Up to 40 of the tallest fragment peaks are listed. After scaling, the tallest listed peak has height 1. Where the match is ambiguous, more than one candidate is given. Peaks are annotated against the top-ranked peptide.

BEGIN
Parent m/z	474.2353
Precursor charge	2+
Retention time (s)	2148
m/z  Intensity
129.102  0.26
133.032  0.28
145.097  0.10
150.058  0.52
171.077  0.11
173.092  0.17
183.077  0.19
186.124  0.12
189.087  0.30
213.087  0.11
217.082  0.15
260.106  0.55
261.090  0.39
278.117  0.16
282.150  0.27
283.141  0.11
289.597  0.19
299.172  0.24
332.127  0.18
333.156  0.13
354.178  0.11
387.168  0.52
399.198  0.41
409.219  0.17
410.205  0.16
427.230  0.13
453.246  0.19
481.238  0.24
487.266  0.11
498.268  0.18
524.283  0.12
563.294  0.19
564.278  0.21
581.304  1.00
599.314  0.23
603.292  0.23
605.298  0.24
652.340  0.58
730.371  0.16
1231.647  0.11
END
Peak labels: 150.058 y1 +M, 278.117 y2 +Q, 299.172 b3 +QAV, 427.230 b4 +Q, 498.268 b5 +A, 599.314 b6 +T, 260.106 y2-H2O, 261.090 y2-NH3, 332.127 y3-NH3, 183.077 b2-NH3, 409.219 b4-H2O, 410.205 b4-NH3, 481.238 b5-NH3, 581.304 b6-H2O, 652.340 b7-H2O, 145.097 int. AT-CO, 173.092 int. AT
Assignment: QAVQATAQM - 0.99
Formula: C38H66N12O14S
Share of listed intensity explained: 53%
Backbone bonds with an ion: 6 of 8
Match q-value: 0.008
Species: Homo sapiens
Measured neutral mass: 946.456 Da
Residues the ladder does not order: Q1-V3

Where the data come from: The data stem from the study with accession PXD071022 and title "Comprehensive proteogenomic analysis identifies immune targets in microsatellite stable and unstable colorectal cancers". The sample comes from Homo sapiens. The samples were not digested with a protease. Analysis was carried out on Orbitrap Ascend.